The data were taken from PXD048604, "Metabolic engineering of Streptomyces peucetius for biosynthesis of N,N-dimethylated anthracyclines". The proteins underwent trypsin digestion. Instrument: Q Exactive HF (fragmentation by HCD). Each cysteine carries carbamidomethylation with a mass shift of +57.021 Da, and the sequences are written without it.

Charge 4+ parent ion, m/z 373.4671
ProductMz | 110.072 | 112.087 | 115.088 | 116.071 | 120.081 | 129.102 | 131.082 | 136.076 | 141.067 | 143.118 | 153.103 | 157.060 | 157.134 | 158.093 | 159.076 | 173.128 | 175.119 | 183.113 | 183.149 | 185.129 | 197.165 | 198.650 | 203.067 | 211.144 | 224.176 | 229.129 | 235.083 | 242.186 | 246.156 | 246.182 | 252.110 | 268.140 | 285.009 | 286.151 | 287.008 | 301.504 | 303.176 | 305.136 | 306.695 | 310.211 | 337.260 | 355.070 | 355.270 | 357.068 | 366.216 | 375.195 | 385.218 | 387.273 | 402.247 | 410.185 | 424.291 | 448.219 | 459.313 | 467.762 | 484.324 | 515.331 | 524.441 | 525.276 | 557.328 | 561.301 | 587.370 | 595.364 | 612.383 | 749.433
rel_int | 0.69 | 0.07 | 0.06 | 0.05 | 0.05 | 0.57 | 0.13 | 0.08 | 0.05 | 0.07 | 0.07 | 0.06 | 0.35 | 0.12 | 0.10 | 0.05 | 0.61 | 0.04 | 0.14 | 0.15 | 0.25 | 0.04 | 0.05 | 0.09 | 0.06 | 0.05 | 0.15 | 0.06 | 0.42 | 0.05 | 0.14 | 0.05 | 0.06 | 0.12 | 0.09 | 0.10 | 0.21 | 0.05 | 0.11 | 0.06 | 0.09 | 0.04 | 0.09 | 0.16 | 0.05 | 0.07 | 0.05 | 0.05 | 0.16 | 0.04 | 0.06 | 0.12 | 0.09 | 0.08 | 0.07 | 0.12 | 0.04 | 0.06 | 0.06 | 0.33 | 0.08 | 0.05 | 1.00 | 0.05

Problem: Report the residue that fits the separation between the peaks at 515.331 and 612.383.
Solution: That is a gap of 97.052, so it matches proline (P) (residue mass 97.053).

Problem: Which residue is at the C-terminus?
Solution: R = arginine.

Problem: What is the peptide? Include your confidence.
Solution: KILSDANHPLVQR
Chance of being right: 0.99

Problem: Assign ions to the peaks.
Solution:
110.072,imm(H)
112.087,imm(R-17)
158.093,y1-17
175.119,y1
183.149,internal-PL-28
203.067,internal-SD
211.144,internal-PL
224.176,b2-18
242.186,b2
252.110,internal-NH
286.151,y2-17
303.176,y2
306.695,y5(2+)
310.211,internal-PLV
337.260,b3-18
355.270,b3
385.218,y3-17
402.247,y3
424.291,b4-18
467.762,y8(2+)
515.331,y4
525.276,y9(2+)
557.328,b5
595.364,y5-17
612.383,y5
749.433,y6

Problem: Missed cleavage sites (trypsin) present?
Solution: Yes, 1: after K1.